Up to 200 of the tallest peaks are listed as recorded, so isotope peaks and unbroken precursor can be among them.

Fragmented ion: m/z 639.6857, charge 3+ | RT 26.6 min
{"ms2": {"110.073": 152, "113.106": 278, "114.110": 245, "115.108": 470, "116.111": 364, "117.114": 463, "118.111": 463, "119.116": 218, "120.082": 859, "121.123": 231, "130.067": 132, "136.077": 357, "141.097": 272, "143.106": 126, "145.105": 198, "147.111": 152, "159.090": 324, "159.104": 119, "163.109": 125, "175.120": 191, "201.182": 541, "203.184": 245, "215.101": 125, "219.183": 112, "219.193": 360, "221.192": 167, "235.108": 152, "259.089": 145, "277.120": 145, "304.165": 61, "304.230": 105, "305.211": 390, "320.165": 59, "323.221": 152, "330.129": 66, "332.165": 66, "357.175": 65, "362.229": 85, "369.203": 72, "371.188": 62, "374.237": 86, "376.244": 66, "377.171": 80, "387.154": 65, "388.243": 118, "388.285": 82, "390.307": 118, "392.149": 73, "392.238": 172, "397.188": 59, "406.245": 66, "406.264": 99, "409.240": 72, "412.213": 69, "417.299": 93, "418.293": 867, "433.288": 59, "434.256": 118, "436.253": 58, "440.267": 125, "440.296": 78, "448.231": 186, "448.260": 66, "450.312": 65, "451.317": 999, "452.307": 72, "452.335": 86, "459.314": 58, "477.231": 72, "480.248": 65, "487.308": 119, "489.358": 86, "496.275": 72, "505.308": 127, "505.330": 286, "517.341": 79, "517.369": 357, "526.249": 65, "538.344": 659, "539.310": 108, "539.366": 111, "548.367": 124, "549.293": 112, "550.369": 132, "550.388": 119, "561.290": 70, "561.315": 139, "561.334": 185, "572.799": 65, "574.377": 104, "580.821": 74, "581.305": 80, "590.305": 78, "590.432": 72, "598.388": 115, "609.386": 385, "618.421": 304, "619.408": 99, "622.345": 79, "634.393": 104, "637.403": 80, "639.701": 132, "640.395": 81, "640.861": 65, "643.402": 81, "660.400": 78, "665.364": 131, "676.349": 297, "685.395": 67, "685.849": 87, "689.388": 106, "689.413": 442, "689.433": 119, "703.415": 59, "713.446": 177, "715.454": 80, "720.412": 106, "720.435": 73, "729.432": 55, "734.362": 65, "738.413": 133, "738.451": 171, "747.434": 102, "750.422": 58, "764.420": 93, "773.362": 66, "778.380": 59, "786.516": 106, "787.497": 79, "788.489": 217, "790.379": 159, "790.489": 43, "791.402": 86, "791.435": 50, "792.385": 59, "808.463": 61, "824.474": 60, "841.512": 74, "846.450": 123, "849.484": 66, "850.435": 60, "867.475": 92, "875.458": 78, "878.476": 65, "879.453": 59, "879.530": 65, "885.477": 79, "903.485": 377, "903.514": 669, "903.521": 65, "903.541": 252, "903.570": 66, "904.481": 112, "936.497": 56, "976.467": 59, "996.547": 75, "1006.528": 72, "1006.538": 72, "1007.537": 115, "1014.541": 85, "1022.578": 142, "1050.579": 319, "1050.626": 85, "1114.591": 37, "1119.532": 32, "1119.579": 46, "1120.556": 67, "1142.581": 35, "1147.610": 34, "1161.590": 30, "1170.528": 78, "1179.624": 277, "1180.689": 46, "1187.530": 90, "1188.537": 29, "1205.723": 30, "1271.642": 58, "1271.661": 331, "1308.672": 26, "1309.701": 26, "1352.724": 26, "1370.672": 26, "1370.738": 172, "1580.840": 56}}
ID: [iTRAQ8plex]-LVGDVDFEEASK[iTRAQ8plex] [confident]
Modified residues: an iTRAQ 8-plex tag on the N-terminus and an iTRAQ 8-plex tag on K12
Elemental formula: C71[13C]14H137N19[15N]2O28
Error: +0.0 ppm
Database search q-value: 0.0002
Neutral mass: 1916.035 Da
Order not fixed by the main ion series: none
Peak assignments:
113.106 → tag reporter
114.110 → tag reporter
115.108 → tag reporter
116.111 → tag reporter
117.114 → tag reporter
118.111 → tag reporter
119.116 → tag reporter
305.211 → tag ion
330.129 → int DVD
390.307 → a1
418.293 → b1
451.317 → y1
517.369 → b2
538.344 → y2
574.377 → b3
609.386 → y3
689.413 → b4
720.412 → y4-H2O
788.489 → b5
850.435 → y5-NH3
867.475 → y5
903.514 → b6
996.547 → y6-H2O
1014.541 → y6
1022.578 → a7
1050.579 → b7
1161.590 → b8-H2O
1179.624 → b8
1308.672 → b9

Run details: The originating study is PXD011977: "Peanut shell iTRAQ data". The sample was sourced from Arachis hypogaea. The sample: run type: fraction series; material: shell; extract: high-pH reversed-phase peptide fraction; itraq channels: mixed treatment conditions. The protease used was trypsin. MS instrument: TripleTOF 5600.